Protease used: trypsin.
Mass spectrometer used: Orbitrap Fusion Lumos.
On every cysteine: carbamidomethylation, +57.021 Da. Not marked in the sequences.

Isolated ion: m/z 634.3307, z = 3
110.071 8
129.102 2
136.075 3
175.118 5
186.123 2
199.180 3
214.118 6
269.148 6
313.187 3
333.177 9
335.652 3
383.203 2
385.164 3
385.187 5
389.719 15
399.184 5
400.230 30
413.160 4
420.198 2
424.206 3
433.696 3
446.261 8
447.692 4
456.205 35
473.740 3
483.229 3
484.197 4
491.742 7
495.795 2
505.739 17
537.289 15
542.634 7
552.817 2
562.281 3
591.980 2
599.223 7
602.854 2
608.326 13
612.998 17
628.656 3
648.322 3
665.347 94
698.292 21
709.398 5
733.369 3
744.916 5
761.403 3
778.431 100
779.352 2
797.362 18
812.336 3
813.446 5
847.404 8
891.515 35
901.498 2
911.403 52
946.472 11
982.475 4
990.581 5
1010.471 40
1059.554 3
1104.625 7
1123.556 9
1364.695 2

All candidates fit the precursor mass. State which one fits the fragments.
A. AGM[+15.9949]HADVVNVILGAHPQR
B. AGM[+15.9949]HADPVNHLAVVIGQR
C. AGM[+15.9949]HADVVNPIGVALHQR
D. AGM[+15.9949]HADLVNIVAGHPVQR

The answer is A. b and y ions matched: 31 for A, 7 for B, 16 for C and 7 for D.

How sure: 99%
Interpreted peaks: 110.071 -> Imm-H; 175.118 -> y1; 186.123 -> int(VN-CO); 214.118 -> int(VN); 269.148 -> y4²⁺; 313.187 -> int(VVN); 333.177 -> y6²⁺; 383.203 -> y3-NH3; 385.164 -> a4; 389.719 -> y7²⁺; 399.184 -> b8²⁺; 400.230 -> y3; 413.160 -> b4; 420.198 -> b5-CH4SO; 446.261 -> y8²⁺; 447.692 -> b9-NH3²⁺; 456.205 -> b9²⁺; 484.197 -> b5; 495.795 -> y9²⁺; 505.739 -> b10²⁺; 537.289 -> y4; 542.634 -> y15³⁺; 552.817 -> y10²⁺; 562.281 -> b11²⁺; 599.223 -> b6; 608.326 -> y5; 612.998 -> parent-CH4SO³⁺; 628.656 -> parent-NH3³⁺; 648.322 -> y6-NH3; 665.347 -> y6; 698.292 -> b7; 709.398 -> y13²⁺; 744.916 -> y14²⁺; 761.403 -> y7-NH3; 778.431 -> y7; 779.352 -> b8-H2O; 797.362 -> b8; 813.446 -> y15²⁺; 847.404 -> b9-CH4SO; 891.515 -> y8; 911.403 -> b9; 946.472 -> b10-CH4SO; 982.475 -> a10; 990.581 -> y9; 1010.471 -> b10; 1059.554 -> b11-CH4SO; 1104.625 -> y10; 1123.556 -> b11; 1364.695 -> b14